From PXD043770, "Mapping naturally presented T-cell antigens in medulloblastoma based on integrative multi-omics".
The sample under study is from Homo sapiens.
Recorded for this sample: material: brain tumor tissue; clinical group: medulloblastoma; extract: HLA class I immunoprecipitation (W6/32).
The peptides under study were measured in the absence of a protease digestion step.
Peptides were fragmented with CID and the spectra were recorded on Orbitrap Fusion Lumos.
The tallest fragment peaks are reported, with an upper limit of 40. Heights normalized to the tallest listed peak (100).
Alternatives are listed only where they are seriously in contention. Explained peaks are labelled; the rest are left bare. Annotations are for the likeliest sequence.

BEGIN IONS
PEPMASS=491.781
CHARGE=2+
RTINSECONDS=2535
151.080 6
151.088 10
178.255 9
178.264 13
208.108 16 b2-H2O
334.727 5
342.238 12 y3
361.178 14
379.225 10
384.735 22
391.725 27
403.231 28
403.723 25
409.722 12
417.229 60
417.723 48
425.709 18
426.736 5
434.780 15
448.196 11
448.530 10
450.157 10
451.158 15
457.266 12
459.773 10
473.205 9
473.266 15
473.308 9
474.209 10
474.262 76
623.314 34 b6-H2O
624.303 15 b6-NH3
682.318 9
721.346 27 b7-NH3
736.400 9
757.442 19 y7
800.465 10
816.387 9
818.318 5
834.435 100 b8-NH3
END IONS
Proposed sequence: QPSISQPIL
Assignment confidence: 35%
Other contenders: QPATKDPLL (prob. 25%)
More than one sequence is compatible with the scan.